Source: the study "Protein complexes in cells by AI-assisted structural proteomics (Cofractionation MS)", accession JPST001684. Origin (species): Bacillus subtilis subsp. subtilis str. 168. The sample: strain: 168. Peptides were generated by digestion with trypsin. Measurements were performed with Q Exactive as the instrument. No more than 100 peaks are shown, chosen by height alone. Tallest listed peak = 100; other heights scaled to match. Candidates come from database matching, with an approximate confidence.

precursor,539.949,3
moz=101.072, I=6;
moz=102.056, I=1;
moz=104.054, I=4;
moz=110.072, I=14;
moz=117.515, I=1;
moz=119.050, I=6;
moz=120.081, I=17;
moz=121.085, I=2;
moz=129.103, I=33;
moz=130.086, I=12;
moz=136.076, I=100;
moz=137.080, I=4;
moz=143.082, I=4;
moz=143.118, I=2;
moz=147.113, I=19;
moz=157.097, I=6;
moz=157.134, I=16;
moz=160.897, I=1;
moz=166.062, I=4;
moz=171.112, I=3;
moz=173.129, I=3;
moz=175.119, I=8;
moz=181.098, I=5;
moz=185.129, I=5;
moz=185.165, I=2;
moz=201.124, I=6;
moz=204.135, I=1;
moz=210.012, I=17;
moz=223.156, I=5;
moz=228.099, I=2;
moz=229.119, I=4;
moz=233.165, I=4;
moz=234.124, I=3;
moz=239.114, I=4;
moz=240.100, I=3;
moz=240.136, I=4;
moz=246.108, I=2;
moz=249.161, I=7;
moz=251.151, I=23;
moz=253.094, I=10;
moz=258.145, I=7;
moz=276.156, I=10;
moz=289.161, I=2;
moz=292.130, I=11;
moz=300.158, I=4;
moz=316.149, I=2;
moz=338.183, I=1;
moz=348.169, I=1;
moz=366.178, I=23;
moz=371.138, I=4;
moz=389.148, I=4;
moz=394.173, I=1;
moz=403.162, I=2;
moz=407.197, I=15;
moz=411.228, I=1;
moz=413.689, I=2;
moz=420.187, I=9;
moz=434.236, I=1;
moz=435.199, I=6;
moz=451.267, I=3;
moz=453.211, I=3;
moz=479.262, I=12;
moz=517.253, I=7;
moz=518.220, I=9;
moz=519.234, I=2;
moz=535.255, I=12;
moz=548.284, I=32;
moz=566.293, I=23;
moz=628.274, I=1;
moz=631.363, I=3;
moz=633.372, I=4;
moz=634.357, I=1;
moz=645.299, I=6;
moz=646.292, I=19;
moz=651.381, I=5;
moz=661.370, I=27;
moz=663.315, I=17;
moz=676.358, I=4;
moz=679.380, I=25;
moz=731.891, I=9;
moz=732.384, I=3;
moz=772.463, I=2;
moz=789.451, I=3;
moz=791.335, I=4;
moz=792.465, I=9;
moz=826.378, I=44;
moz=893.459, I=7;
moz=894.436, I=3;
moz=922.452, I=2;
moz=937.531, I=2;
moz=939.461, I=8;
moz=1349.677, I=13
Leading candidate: LHDLSILYQQMEK - 99%
Mods: none; Formula: C72H116N18O22S; Calculated mass: 1616.8232 Da; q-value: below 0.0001; From protein: ATP-dependent helicase/deoxyribonuclease subunit B (addB, P23477); Position in protein: 162-174; Taxon: Bacillus subtilis; Residues whose order the peaks leave open: L1-H2
Annotated peaks: 147.113 is y1 +K, 276.156 is y2 +E, 407.197 is y3 +M, 535.255 is y4 +Q, 663.315 is y5 +Q, 826.378 is y6 +Y, 413.689 is y6²⁺, 939.461 is y7 +L, 251.151 is b2 +LH, 366.178 is b3 +D, 479.262 is b4 +L, 240.136 is b4²⁺, 566.293 is b5 +S, 679.380 is b6 +I, 792.465 is b7 +L, 129.103 is y1-H2O, 130.086 is y1-NH3, 258.145 is y2-H2O, 645.299 is y5-H2O, 646.292 is y5-NH3, 1349.677 is y11-H2O, 348.169 is b3-H2O, 548.284 is b5-H2O, 661.370 is b6-H2O, 223.156 is a2, 338.183 is a3, 451.267 is a4, 651.381 is a6, 173.129 is int. LS-CO, 201.124 is int. LS, 229.119 is int. DL, 253.094 is int. HD, 292.130 is int. YQ, 316.149 is int. DLS, 371.138 is int. QME-H2O, 389.148 is int. QME, 420.187 is int. YQQ, 453.211 is int. HDLS, 101.072 is Imm-Q, 102.056 is Imm-E, 104.054 is Imm-M, 110.072 is Imm-H, 136.076 is Imm-Y, 137.080 is Imm-Y+i